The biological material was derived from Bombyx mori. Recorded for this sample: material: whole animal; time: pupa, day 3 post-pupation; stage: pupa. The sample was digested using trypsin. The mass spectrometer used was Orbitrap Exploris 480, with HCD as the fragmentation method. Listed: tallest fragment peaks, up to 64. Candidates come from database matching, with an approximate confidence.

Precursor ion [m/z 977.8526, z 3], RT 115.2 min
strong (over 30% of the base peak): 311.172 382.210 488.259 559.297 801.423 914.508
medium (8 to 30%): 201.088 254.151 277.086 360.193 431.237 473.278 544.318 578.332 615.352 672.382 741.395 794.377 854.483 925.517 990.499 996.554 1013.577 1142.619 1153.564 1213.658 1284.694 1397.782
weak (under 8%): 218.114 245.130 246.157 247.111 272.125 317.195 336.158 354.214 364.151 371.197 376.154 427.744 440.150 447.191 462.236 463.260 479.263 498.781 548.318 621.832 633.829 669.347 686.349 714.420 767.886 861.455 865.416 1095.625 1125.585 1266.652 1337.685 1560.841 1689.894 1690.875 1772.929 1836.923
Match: (+26)-VGAGAPVYLAAVM(ox)EYLAAEVLELAGNAAR
Certainty: 90%
Mods: an acetaldehyde adduct on the N-terminus and oxidation on M13; Error: +5.0 ppm; Bond coverage: 25 of 28; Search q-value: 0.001; Measured neutral mass: 2930.536 Da; Order not fixed by the main ion series: V1-A3, A28-R29
Marked peaks:
246.157  y2
317.195  y3
431.237  y4
488.259  y5
559.297  y6
672.382  y7
801.423  y8
914.508  y9
1013.577  y10
1142.619  y11
1213.658  y12
1284.694  y13
1397.782  y14
1560.841  y15
1689.894  y16
1836.923  y17
254.151  b3
311.172  b4
382.210  b5
479.263  b6
578.332  b7
741.395  b8
854.483  b9
925.517  b10
996.554  b11
1095.625  b12
498.781  y10-NH3++
1125.585  y11-NH3
1772.929  y17-CH4SO
354.214  a5
201.088  internal AE
247.111  internal VM(ox)
272.125  internal AAE
277.086  internal M(ox)E
360.193  internal PVY
371.197  internal AAEV
376.154  internal VM(ox)E
440.150  internal M(ox)EY
447.191  internal AVM(ox)E
473.278  internal PVYL
544.318  internal PVYLA
615.352  internal PVYLAA